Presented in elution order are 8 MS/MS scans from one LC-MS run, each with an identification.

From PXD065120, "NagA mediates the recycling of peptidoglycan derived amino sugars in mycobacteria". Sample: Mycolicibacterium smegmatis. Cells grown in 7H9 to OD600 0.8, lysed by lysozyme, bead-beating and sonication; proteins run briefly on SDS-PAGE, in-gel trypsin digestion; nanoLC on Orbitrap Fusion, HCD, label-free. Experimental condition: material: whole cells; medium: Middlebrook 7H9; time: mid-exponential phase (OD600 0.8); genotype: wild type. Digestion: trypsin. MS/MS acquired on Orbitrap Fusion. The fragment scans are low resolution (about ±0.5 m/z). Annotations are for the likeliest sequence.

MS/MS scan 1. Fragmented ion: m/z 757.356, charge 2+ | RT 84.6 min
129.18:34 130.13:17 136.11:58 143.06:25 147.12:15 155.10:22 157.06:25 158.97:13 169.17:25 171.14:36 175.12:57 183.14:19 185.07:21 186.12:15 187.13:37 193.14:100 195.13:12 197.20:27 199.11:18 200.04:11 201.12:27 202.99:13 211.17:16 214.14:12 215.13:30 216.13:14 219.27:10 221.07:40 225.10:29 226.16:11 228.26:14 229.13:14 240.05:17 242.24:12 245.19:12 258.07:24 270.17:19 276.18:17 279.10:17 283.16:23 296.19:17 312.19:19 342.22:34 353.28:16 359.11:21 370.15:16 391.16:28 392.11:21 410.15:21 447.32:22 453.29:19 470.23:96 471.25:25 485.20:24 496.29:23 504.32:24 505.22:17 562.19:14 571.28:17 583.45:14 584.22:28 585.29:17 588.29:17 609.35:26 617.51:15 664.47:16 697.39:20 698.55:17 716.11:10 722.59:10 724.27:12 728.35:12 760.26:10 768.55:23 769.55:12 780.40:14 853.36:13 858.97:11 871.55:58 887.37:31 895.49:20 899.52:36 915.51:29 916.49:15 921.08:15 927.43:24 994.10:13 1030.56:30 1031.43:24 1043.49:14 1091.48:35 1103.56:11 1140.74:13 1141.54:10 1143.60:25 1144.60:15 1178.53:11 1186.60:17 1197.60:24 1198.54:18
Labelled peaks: y1 +K 147.12; y2 +E 276.18; y3 +D 391.16; y4 +I 504.32; y5 +L 617.51; y6 +Y 780.40; y7 +D 895.49; y9 +PV 1091.48; y10 +S 1178.53; b2 +GY 221.07; y1-H2O 129.18; b2-H2O 202.99; a2 193.14; immonium Y 136.11
Call: GYDSPVDYLIDEK
Confidence: 99%
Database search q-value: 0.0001 | Stretches of unproven order: G1-Y2, P5-V6

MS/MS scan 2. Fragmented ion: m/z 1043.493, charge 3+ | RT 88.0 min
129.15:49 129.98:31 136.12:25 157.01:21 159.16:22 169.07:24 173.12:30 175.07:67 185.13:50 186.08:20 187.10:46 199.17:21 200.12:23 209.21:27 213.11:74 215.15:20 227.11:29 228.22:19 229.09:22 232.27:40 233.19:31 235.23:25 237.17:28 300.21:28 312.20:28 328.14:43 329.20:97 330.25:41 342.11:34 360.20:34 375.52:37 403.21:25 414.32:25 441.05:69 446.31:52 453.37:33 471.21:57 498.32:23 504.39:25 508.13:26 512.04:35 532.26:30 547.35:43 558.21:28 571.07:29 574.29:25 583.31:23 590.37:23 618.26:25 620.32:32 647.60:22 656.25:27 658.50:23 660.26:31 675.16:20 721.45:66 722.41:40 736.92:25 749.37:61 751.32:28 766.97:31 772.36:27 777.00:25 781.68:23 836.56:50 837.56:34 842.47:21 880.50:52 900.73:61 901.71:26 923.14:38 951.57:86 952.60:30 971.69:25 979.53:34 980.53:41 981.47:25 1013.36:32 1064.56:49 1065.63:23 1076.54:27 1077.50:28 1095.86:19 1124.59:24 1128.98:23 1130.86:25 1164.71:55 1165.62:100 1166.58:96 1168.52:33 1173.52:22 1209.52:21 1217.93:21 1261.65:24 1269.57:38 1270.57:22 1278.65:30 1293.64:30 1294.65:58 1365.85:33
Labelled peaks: y1 +R 175.07; y2 +G 232.27; y3²⁺ +L 173.12; y4 +T 446.31; y5 +Q 574.29; y6 +F 721.45; y7 +D 836.56; y8 +D 951.57; y9 +L 1064.56; y10 +T 1165.62; y12 +SL 1365.85; b2 +HV 237.17; b5 +VHF 620.32; b6 +E 749.37; b6²⁺ 375.52; b7 +M 880.50; b7²⁺ 441.05; b8 +V 979.53; b10²⁺ +GG 547.35; b11 +A 1164.71; b12 +E 1293.64; b12²⁺ 647.60; y2-NH3 215.15; y11-NH3 1261.65; a2 209.21; y6 M+1 722.41; y7 M+1 837.56; y8 M+1 952.60; y9 M+1 1065.63
Call: HVVHFEMVGGAEPDEESLTLDDFQTLGR
Confidence: 99%
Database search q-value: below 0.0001 | Stretches of unproven order: H1-V2, V3-F5, P13-E16, S17-L18

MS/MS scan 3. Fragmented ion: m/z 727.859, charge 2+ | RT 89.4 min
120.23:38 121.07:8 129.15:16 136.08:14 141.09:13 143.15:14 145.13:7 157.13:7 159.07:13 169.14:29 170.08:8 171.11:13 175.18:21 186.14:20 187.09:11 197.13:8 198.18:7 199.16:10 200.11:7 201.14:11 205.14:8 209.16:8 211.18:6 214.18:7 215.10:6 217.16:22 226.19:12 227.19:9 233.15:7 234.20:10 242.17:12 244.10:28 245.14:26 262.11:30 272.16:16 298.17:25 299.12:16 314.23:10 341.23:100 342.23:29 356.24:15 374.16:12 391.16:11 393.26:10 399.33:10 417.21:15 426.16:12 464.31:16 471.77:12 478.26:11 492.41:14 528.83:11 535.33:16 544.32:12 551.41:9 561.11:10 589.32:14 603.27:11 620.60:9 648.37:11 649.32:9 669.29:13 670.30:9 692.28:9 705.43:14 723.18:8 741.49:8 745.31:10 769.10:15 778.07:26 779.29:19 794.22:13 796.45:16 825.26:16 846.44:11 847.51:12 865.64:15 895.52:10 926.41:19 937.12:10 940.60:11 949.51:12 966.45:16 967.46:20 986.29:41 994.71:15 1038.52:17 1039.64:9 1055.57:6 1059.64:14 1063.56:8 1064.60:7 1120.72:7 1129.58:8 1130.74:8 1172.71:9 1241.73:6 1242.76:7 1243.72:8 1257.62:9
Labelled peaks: y3 +PPK 341.23; y6 +FGF 692.28; y8 +GP 846.44; b2 +FN 262.11; b3 +E 391.16; b9 967.46; y1-H2O 129.15; y2-H2O 226.19; b3-NH3 374.16; b6-H2O 648.37; b7-H2O 745.31; b9-H2O 949.51; a2 234.20; y2 or b2-H2O 244.10
Call: FNEAFGPFGFPPK
Confidence: 99%
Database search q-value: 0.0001 | Stretches of unproven order: F1-N2, A4-F5, G6-P7, F8-G9, P11-K13

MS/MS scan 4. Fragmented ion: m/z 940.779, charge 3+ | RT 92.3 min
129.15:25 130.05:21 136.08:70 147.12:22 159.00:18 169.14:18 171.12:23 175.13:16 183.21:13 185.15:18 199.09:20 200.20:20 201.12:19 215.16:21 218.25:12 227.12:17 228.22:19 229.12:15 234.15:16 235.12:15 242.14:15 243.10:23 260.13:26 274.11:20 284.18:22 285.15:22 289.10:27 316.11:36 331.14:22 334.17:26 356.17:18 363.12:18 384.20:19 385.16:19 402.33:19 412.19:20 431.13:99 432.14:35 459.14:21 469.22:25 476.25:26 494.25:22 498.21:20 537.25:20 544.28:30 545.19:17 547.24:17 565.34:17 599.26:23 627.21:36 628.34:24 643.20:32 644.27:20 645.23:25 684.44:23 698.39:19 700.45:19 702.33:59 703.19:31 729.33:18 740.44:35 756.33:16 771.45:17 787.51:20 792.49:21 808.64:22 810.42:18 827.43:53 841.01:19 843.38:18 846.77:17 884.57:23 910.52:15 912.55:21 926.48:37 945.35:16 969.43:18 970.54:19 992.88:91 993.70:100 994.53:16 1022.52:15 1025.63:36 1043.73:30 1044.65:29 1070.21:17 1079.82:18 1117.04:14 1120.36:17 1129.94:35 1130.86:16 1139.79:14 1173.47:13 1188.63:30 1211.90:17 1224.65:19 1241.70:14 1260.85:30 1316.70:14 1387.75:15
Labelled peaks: y1 +K 147.12; y2 +S 234.15; y4 +EI 476.25; y6 +PE 702.33; y8 +PL 912.55; y9 +G 969.43; y12 +GNT 1241.70; y15²⁺ +TC[Carbamidomethyl]I 808.64; b2 +LG 171.12; b3 +Y 334.17; b17²⁺ 926.48; b3-H2O 316.11; immonium Y 136.08; y6 M+1 703.19
Call: LGYYLGGYGC[Carbamidomethyl]TTC[Carbamidomethyl]IGNTGPLPEEISK
Confidence: 90%
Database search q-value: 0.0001 | Stretches of unproven order: L1-G2, Y4-T11, T12-I14, G15-T17, P19-L20, P21-E22, E23-I24

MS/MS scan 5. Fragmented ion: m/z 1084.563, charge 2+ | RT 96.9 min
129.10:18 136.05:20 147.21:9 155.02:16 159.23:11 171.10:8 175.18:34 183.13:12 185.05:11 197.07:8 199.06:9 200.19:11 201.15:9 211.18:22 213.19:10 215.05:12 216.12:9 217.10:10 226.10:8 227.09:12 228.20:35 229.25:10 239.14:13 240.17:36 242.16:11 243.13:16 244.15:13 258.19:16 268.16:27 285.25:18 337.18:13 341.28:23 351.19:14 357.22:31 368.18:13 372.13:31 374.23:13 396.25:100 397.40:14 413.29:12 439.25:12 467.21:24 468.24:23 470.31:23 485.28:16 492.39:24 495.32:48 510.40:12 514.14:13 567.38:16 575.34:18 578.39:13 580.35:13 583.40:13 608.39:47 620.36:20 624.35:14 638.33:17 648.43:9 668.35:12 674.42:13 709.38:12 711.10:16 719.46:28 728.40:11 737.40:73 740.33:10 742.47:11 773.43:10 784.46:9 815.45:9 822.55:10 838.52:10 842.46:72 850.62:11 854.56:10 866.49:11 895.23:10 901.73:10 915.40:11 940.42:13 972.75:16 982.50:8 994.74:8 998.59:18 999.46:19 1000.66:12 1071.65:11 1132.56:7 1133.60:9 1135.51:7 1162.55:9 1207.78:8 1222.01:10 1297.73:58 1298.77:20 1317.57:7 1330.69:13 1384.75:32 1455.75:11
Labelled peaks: y1 +R 175.18; y5 575.34; y6 +V 674.42; y7 +V 773.43; y10 +VAQ 1071.65; y12 +PE 1297.73; y13 +S 1384.75; y14 +A 1455.75; y14²⁺ 728.40; y16²⁺ +VE 842.46; b2 +IN 228.20; b3 +E 357.22; b4 +Q 485.28; b7 +VEA 784.46; y4-H2O 470.31; b2-NH3 211.18; b4-H2O 467.21; b5-NH3 567.38; a2 200.19; a9 940.42; y12 M+1 1298.77
Call: INEQVEASPEVAQVVSALER
Confidence: 99%
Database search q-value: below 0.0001 | Stretches of unproven order: I1-N2, V5-E6, P9-E10, V11-Q13, S16-E19

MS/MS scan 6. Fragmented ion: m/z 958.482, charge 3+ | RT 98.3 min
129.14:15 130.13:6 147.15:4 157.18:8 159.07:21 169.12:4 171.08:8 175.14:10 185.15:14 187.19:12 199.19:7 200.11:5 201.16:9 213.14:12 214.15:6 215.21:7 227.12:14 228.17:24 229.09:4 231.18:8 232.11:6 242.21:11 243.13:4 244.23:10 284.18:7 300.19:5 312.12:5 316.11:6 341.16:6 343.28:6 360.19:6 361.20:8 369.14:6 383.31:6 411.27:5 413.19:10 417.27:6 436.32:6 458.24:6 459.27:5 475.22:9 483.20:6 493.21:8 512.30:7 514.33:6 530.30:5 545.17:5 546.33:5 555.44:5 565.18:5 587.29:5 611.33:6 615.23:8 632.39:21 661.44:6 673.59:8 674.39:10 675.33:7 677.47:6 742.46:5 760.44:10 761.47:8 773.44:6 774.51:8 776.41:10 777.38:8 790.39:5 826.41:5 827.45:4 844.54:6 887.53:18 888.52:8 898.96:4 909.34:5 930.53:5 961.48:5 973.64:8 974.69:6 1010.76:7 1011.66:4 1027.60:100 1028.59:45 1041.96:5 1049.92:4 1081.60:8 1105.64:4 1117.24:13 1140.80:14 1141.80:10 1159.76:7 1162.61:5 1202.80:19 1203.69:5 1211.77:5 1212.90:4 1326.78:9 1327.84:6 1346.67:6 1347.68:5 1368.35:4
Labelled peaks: y1 +R 175.14; y4 +ATQ 475.22; y7 +DTV 790.39; y8 +P 887.53; y11 +GFA 1162.61; y13 +PS 1346.67; y17²⁺ 930.53; b2 +TL 215.21; b3 +T 316.11; b9 844.54; y7-NH3 773.44; b9-H2O 826.41; a2 or b4²⁺ 187.19; immonium W 159.07; y8 M+1 888.52; y13 M+1 1347.68
Call: TLTGGESVVVATWPEPSGFAPDTVATQR
Confidence: 90%
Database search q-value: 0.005 | Stretches of unproven order: T1-L2, G4-V9, V10-A11, T12-E15, P16-S17, G18-A20, D22-V24, A25-Q27

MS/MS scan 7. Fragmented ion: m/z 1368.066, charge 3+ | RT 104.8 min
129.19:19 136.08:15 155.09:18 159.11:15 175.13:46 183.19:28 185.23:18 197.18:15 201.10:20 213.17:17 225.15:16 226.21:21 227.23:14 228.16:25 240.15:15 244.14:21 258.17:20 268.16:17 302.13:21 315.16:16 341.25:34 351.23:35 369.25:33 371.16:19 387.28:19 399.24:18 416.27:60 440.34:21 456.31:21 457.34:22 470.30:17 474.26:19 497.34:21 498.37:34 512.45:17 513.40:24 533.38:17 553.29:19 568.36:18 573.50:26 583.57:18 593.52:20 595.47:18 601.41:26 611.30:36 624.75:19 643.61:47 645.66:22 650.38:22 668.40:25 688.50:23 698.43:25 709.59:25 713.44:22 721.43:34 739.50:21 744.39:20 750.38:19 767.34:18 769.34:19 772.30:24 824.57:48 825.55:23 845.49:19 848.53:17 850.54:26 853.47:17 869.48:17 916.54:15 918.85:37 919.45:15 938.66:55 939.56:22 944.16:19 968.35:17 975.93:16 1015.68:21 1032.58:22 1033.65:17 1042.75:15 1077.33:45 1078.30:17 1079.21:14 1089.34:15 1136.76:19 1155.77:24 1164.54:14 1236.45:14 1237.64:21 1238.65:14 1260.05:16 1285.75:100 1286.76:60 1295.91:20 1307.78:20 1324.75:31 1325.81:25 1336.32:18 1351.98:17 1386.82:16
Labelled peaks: y1 +R 175.13; y3 +LV 387.28; y4 +S 474.26; y5 +V 573.50; y6 +D 688.50; y9 +NTE 1032.58; y12 +PGV 1285.75; y12²⁺ 643.61; y13 +T 1386.82; y21²⁺ 1077.33; b3 +RLV 369.25; b4 +Q 497.34; b6 +VL 709.59; b7 +D 824.57; b8 +N 938.66; b10 +PT 1136.76; b11 +T 1237.64; b12 +S 1324.75; b3-H2O 351.23; b12-NH3 1307.78; a1 129.19; a3 341.25; y8 or b17²⁺ 918.85; b7 M+1 825.55; b8 M+1 939.56; y9 M+1 1033.65; b11 M+1 1238.65; y12 M+1 1286.76; b12 M+1 1325.81
Call: RLVQVLDNPTTSPFGNPIPGLTELGVTPGVNTEDVSLVR
Confidence: 99%
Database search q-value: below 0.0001 | Stretches of unproven order: R1-V3, V5-L6, P9-T10, P13-I18, P19-V26, P28-V30, N31-E33, L37-V38

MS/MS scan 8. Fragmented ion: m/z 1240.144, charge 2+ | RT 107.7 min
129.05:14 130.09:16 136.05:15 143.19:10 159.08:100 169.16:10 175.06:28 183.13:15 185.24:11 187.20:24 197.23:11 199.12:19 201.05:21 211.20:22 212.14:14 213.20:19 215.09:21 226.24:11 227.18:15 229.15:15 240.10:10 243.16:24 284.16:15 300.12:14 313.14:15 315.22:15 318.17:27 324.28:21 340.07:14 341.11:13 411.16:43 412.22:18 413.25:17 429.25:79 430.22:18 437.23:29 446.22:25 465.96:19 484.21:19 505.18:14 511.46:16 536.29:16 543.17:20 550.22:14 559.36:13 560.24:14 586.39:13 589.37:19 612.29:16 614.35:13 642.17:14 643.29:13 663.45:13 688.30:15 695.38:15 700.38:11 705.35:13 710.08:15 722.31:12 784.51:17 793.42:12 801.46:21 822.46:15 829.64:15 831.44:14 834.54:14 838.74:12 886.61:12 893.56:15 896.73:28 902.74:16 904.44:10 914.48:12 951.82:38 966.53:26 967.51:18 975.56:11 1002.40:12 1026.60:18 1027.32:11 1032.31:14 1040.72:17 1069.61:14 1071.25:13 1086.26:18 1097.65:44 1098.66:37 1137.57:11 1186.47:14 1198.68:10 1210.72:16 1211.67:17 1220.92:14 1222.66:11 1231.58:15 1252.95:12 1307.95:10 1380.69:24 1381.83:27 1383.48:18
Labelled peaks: y1 +R 175.06; y4 +TFL 536.29; y7 +TNA 822.46; y8 +A 893.56; y9 +F 1040.72; y10 +G 1097.65; y11 +I 1210.72; y13 +GL 1380.69; b2 +EI 243.16; b3 +W 429.25; b4 +M 560.24; b5 +Q 688.30; y5-H2O 589.37; y19-H2O²⁺ 951.82; b3-H2O 411.16; a2 215.09; immonium W 159.08; b3 M+1 430.22; y10 M+1 1098.66
Call: EIWMQPAGSVGLIGFATNATFLR
Confidence: 99%
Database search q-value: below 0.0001 | Stretches of unproven order: E1-I2, P6-V10, G11-L12, T17-A19, T20-L22